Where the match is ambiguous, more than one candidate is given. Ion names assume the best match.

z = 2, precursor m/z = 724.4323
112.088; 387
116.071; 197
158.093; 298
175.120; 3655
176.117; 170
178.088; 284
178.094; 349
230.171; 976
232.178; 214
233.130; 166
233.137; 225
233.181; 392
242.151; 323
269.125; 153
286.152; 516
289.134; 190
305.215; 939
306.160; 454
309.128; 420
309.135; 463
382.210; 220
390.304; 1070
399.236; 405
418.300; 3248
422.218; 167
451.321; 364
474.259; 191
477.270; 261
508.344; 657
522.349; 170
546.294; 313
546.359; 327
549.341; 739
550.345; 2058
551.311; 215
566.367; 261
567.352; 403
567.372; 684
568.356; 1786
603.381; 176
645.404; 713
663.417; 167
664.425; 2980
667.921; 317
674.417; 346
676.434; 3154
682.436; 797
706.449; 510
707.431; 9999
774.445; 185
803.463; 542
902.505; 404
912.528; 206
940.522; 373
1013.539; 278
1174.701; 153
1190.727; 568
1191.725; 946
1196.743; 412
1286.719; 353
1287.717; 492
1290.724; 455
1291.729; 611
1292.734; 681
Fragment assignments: tag ion (305.215); a(1) (390.304); b(1) (418.300); y(1) (451.321); y(2) (508.344); b(2) (546.359); b(3) (603.381); y(3) (645.404); b(4) (674.417); y(4) (774.445); b(5) (803.463); y(6) (902.505); a(6) (912.528); b(6) (940.522); y(7)-NH3 (1013.539)
Putative peptide: (tmtpro)-LQGAEHGK(tmtpro) (confident)
Modifications: a TMTpro tag on the N-terminus and a TMTpro tag on K8
Chemical formula: C51[13C]14H108N14[15N]4O18
Intensity explained: 20%
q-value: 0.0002
From protein: Cytoplasmic dynein 1 light intermediate chain 2 (Dync1li2, Q6PDL0)
Neutral mass: 1446.850 Da
Residues whose order the peaks leave open: none

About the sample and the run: Sample organism: Mus musculus. Recorded for this sample: run type: fraction series; material: liver; fraction: 40. Peptides were produced with trypsin as the protease. These are HCD spectra acquired on Orbitrap Exploris 480.